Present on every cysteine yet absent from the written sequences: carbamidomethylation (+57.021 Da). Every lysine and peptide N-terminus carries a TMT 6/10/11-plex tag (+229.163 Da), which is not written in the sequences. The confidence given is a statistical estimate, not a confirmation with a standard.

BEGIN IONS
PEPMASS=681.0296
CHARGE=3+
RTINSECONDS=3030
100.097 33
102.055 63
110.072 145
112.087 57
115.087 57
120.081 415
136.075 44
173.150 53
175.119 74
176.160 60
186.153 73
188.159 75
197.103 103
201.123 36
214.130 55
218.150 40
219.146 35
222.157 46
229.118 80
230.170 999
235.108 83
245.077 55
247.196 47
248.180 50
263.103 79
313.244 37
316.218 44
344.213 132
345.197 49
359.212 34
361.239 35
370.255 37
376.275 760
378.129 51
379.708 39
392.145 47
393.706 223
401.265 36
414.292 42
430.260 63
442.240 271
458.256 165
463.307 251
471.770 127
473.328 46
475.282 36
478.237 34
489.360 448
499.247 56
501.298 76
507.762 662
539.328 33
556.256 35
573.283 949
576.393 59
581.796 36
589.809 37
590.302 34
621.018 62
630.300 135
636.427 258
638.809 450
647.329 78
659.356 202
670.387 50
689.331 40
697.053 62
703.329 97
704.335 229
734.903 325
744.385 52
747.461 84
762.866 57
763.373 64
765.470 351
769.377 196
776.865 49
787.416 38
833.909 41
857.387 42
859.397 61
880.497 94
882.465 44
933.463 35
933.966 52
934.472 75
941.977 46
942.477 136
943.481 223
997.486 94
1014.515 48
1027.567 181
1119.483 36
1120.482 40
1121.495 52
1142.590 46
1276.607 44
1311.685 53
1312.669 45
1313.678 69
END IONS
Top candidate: NNDGRIDFDEFLK
Match confidence: 99%
Formula: C85[13C]8H143N21[15N]2O28
Calculated mass: 2040.0682 Da
Precursor mass error: -0.6 ppm
Bond coverage: 12 of 12
Fragment ions: 102.055 = imm E, 112.087 = imm R-NH3, 120.081 = imm F, 201.123 = int(ID-CO), 214.130 = int(GR), 229.118 = int(ID), 230.170 = tag ion, 235.108 = int(DF-CO), 245.077 = int(DE), 263.103 = int(DF), 316.218 = a1, 344.213 = b1, 376.275 = y1, 378.129 = int(DFD), 392.145 = int(FDE), 393.706 = b5++, 430.260 = a2, 442.240 = int(DGRI), 458.256 = b2, 489.360 = y2, 499.247 = b7-NH3++, 507.762 = b7++, 556.256 = b3-NH3, 573.283 = b3, 630.300 = b4, 636.427 = y3, 638.809 = b9++, 703.329 = b10++, 734.903 = y10++, 747.461 = y4-H2O, 765.470 = y4, 769.377 = b5-NH3, 776.865 = b11++, 880.497 = y5, 882.465 = b6-NH3, 997.486 = b7-NH3, 1014.515 = b7, 1027.567 = y6, 1142.590 = y7, 1276.607 = b9

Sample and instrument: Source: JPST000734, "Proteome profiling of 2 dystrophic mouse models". Taxonomy: Mus musculus. The sample: strain: C57BL/6 background; material: tibialis anterior muscle; health: mixed: healthy and Duchenne muscular dystrophy models; multiplexed genotypes: wild type, mdx, mdx52 (3 mice each); fraction: IEF fraction 57. The sample was digested using trypsin. Fragmentation was carried out by HCD, with Q Exactive as the instrument.